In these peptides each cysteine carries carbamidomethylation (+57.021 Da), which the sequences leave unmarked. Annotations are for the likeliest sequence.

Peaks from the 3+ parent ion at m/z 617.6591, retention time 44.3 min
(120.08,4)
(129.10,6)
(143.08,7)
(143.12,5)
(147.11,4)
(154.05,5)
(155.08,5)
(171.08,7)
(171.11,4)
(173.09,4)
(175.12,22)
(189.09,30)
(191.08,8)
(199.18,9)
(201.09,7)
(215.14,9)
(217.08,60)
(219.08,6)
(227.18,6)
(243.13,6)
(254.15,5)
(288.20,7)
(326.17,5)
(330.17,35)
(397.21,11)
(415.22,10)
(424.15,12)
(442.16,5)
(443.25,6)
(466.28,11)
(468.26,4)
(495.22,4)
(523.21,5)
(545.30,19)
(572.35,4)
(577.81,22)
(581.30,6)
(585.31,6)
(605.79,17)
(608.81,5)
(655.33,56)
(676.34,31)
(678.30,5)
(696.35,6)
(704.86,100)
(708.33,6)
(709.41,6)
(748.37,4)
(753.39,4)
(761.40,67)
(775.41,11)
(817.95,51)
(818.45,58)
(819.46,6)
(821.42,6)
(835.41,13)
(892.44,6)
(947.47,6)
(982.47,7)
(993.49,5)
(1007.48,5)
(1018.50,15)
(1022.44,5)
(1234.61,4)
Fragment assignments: y1+ at 175.12; a2+ at 189.09; LL-CO internal at 199.18; EL-CO internal at 215.14; b2+ at 217.08; LL internal at 227.18; EL internal at 243.13; b3+ at 330.17; b4+ at 443.25; y3+ at 466.28; y4+ at 581.30; y9++ at 605.79; y10++ at 655.33; y11-NH3++ at 696.35; y11++ at 704.86; y12++ at 761.40; y13++ at 817.95; y13++ iso1 at 818.45; y6-NH3+ at 835.41
Candidate: SELLVVTQERDDYKR - very high
Precursor error: +1.1 ppm | Explained intensity: 63% | From protein: MORC family CW-type zinc finger protein 3 (Morc3, F7BJB9) | Location: 704-718 | Protein's organism: Mus musculus | Residues the ladder does not order: S1-E2, T7-D11, Y13-K14

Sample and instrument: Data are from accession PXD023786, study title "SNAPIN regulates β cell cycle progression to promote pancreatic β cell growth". The sample originates from Mus musculus. Sample details: strain: Min6; material: pancreatic beta cell line cells; treatment: anti-Flag pull-down; extract: Flag immunoprecipitation eluate. Peptides were produced with trypsin as the protease. Spectra from Orbitrap Fusion Lumos, fragmentation method HCD.